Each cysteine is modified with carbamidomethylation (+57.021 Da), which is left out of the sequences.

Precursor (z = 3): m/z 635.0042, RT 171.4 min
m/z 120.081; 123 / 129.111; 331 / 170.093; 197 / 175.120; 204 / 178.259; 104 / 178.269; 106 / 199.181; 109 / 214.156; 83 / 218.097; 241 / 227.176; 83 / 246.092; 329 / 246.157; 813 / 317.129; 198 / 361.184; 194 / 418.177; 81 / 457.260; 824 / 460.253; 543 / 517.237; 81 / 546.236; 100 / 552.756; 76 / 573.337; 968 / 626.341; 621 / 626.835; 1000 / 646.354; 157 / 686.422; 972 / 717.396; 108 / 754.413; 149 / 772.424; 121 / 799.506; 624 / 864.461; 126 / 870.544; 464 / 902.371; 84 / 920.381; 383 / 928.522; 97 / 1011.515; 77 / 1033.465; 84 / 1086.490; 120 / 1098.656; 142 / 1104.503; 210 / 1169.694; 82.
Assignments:
175.12 → y1+
246.16 → y2+
361.18 → y3+
460.25 → y4+
573.34 → y5+
686.42 → y6+
799.51 → y7+
870.54 → y8+
1098.66 → y10+
1169.69 → y11+
246.09 → b2+
317.13 → b3+
418.18 → b4+
546.24 → b6+
920.38 → b10+
1033.47 → b11+
1104.50 → b12+
902.37 → b10-H2O+
1086.49 → b12-H2O+
218.10 → a2+
199.18 → internal IL-CO
227.18 → internal IL
Proposed peptides:
1. NMATGASTADLAILLVDAR | 0.99
Formula: C80H139N23O28S
Calculated monoisotopic mass: 1901.9881 Da
Mass error: +1.4 ppm
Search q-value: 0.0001
Measured neutral mass: 1901.991 Da
Residues the ladder does not order: N1-M2, G5-A6, S7-T8

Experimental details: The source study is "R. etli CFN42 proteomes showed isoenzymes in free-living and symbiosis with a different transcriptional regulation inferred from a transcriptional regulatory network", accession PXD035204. The sample material stems from Rhizobium etli CFN 42. Digestion was done with trypsin. Instrument used: LTQ. Fragmentation used: HCD.